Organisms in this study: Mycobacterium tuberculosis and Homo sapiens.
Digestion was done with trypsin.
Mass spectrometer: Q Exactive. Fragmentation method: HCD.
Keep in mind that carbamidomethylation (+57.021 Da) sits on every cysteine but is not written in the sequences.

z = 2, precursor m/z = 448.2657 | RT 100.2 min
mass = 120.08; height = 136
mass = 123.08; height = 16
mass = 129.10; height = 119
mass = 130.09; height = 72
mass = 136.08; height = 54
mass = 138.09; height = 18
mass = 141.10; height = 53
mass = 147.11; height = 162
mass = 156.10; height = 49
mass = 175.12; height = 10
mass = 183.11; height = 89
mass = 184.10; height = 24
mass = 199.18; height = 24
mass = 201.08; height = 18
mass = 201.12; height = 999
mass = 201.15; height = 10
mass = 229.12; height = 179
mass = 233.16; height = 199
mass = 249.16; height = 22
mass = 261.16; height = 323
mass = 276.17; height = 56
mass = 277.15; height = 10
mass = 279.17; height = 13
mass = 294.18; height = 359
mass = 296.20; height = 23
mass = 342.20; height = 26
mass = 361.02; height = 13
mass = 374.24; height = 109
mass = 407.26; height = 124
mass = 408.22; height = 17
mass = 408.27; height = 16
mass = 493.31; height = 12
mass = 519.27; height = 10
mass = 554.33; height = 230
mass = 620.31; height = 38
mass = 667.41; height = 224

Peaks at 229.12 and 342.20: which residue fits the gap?
Observed difference: 113.08. Matching residue: leucine or isoleucine (L/I). Residue mass: 113.08.

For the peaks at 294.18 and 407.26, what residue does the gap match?
A gap of 113.08 fits leucine or isoleucine (L/I), residue mass 113.08.

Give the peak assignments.
147.11 -> y1+ +K, 294.18 -> y2+ +F, 407.26 -> y3+ +L, 554.33 -> y4+ +F, 667.41 -> y5+ +I, 229.12 -> b2+ +DL, 342.20 -> b3+ +I, 129.10 -> y1-H2O+, 130.09 -> y1-NH3+, 276.17 -> y2-H2O+, 277.15 -> y2-NH3+, 201.12 -> a2+, 233.16 -> int IF-CO, 261.16 -> int IF, 374.24 -> int LIF, 120.08 -> imm(F)

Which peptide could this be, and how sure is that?
1. DLIFLFK (high)

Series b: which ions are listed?
b2 and b3.

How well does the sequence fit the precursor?
theoretical_mz=448.2680; error=-5.2 ppm.

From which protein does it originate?
Neutrophil collagenase (MMP8, P22894, Homo sapiens), residues 339 to 345.

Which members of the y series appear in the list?
y1, y2, y3, y4 and y5.